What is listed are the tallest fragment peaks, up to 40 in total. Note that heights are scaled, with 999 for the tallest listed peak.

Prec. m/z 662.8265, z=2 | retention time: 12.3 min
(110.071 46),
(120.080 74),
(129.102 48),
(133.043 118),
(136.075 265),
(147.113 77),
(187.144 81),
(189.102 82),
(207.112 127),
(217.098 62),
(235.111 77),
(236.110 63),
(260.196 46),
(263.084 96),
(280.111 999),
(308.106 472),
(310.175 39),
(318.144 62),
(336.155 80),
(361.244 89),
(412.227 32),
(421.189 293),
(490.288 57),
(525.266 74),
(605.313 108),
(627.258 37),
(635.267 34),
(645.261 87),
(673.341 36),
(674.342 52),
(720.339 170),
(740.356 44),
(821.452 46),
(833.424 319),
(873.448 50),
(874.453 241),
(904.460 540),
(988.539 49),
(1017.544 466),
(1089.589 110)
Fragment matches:
- 147.113: y1
- 260.196: y2
- 361.244: y3
- 490.288: y4
- 833.424: y7
- 904.460: y8
- 1017.544: y9
- 308.106: b2
- 421.189: b3
- 605.313: b5
- 720.339: b6
- 129.102: y1-H2O
- 133.043: a1
- 280.111: a2
- 120.080: imm F
First choice: C[Carbamidomethyl]FLALDDETLK
Confidence: 99%
Modifications: carbamidomethylation on C1
Chemical formula: C58H93N13O20S
Order not fixed by the main ion series: C1-F2

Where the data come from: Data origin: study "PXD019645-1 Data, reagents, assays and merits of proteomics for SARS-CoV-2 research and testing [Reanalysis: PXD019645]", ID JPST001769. The proteins underwent trypsin digestion. The instrument in this experiment was Orbitrap Fusion Lumos.